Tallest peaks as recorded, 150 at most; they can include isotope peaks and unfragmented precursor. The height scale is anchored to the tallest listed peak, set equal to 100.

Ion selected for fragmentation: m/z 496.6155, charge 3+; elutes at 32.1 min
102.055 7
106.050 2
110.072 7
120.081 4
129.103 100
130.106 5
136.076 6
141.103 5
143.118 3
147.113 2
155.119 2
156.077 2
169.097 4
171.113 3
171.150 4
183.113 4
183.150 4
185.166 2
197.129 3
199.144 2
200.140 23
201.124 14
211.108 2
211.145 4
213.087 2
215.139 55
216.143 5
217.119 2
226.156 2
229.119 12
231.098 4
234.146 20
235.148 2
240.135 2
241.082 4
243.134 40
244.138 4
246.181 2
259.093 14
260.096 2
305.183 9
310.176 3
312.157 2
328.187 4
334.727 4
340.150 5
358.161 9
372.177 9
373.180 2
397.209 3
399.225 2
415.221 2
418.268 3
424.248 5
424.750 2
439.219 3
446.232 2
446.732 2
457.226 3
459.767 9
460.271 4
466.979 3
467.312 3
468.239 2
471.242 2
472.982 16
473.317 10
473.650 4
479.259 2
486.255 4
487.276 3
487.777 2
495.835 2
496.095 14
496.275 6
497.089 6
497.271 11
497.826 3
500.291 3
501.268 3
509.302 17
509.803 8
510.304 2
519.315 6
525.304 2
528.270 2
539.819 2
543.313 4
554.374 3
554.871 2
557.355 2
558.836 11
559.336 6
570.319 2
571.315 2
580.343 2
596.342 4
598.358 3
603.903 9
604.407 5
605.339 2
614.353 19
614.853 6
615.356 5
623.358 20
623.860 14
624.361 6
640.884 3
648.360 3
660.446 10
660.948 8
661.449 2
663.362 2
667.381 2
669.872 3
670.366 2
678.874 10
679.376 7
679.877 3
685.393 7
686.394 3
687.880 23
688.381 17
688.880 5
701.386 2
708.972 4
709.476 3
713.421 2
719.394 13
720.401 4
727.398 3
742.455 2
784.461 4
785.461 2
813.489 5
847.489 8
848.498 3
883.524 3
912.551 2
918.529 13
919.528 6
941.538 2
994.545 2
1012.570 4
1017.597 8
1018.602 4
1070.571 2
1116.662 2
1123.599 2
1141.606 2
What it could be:
* IEEVVAKAETLAKS - high, 99%
Mods: none; Chemical formula: C65H114N16O23; Matched intensity: 58%; Bonds covered: 13 of 13; Source protein: ATP synthase subunit beta (LOC103512041, A0A3Q0J398); Organism: Diaphorina citri
Fragment annotation: 106.050 = y(1), 234.146 = y(2), 305.183 = y(3), 418.268 = y(4), 519.315 = y(5), 648.360 = y(6), 719.394 = y(7), 847.489 = y(8), 424.248 = y(8)²⁺, 918.529 = y(9), 459.767 = y(9)²⁺, 1017.597 = y(10), 509.302 = y(10)²⁺, 1116.662 = y(11), 558.836 = y(11)²⁺, 623.358 = y(12)²⁺, 687.880 = y(13)²⁺, 243.134 = b(2), 372.177 = b(3), 471.242 = b(4), 570.319 = b(5), 1070.571 = b(10), 217.119 = y(2)-NH3, 201.124 = y(4)-NH3²⁺, 701.386 = y(7)-H2O, 500.291 = y(10)-H2O²⁺, 614.353 = y(12)-H2O²⁺, 678.874 = y(13)-H2O²⁺, 215.139 = a(2), 143.118 = int VA-CO, 171.113 = int VA, 171.150 = int VV-CO, 199.144 = int VV, 200.140 = int AK, 211.108 = int EV-H2O, 213.087 = int ET-H2O, 229.119 = int EV, 231.098 = int ET, 241.082 = int EE-H2O, 259.093 = int EE, 310.176 = int EVV-H2O, 328.187 = int EVV, 340.150 = int EEV-H2O, 358.161 = int EEV, 399.225 = int EVVA, 415.221 = int AETL, 102.055 = imm. E, 216.143 = a(2) isotope, 235.148 = y(2) isotope, 244.138 = b(2) isotope, 260.096 = int EE isotope, 373.180 = b(3) isotope, 424.750 = y(8)²⁺ isotope, 460.271 = y(9)²⁺ isotope, 509.803 = y(10)²⁺ isotope, 510.304 = y(10)²⁺ 2nd isotope, 559.336 = y(11)²⁺ isotope, 614.853 = y(12)-H2O²⁺ isotope, 615.356 = y(12)-H2O²⁺ 2nd isotope, 623.860 = y(12)²⁺ isotope, 624.361 = y(12)²⁺ 2nd isotope, 679.376 = y(13)-H2O²⁺ isotope, 679.877 = y(13)-H2O²⁺ 2nd isotope, 688.381 = y(13)²⁺ isotope, 688.880 = y(13)²⁺ 2nd isotope, 720.401 = y(7) isotope, 848.498 = y(8) isotope, 919.528 = y(9) isotope, 1018.602 = y(10) isotope

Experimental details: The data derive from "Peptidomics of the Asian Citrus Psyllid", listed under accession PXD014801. Organism(s): Diaphorina citri. The peptides were analyzed without enzymatic digestion. The mass spectrometer was Orbitrap Fusion Lumos.